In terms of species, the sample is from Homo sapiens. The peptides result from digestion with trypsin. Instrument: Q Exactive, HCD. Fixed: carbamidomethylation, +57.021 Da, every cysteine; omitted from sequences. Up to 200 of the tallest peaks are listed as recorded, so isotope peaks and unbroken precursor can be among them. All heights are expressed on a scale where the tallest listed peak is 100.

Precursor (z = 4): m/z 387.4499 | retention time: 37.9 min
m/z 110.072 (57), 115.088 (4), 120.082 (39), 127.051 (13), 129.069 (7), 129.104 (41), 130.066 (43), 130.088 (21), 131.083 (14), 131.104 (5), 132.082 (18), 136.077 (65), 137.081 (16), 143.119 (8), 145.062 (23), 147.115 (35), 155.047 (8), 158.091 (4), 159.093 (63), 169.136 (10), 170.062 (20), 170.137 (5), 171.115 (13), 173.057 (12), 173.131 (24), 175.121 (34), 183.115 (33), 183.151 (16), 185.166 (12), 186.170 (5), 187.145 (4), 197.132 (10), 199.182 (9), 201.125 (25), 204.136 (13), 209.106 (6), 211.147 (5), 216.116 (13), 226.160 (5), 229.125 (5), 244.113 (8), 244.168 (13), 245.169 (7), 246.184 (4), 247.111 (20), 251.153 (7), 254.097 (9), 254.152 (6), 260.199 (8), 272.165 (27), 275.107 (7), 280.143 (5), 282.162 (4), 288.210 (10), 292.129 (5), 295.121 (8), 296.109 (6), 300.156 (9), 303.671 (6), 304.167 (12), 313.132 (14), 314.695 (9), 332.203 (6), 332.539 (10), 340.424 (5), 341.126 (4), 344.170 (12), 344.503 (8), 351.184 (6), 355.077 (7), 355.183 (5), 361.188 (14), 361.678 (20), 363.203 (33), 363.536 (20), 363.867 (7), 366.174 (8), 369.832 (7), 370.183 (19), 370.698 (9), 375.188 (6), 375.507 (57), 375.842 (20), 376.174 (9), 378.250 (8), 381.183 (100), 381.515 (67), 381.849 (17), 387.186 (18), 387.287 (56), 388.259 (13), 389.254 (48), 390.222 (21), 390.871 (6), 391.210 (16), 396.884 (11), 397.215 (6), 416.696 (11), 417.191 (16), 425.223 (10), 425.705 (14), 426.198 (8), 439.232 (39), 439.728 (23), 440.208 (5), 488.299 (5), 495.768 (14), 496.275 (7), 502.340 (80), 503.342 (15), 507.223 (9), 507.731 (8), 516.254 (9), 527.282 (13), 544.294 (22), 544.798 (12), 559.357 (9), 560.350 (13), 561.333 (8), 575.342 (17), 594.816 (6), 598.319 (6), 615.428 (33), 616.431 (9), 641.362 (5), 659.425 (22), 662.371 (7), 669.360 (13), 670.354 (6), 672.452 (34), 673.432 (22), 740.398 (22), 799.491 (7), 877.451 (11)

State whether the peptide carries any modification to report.
No.

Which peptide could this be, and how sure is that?
DGWTPLHAAAHWGK, secure, 99%

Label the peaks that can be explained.
110.072 (H immonium); 129.104 (y1-H2O); 130.088 (y1-NH3); 145.062 (a2); 147.115 (y1); 155.047 (b2-H2O); 159.093 (W immonium); 173.057 (b2); 204.136 (y2); 280.143 (int(HAA)); 341.126 (b3-H2O); 363.203 (y10+++); 363.536 (y10+++ 13C); 363.867 (y10+++ 13C2); 370.698 (y7++); 390.222 (y3); 396.884 (y11+++); 397.215 (y11+++ 13C); 439.232 (y8++); 495.768 (y9++); 527.282 (y4); 544.294 (y10++); 544.798 (y10++ 13C); 594.816 (y11++); 598.319 (y5); 669.360 (y6); 740.398 (y7); 877.451 (y8)

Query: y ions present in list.
y1, y2, y3, y4, y5, y6, y7, y8, y9, y10 and y11.

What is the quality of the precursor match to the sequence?
Referenced to the computed m/z of 387.4442, the error is +14.7 ppm.

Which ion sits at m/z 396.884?
m/z 396.884 is y11+++: the last 11 residues (TPLHAAAHWGK), charge 3+.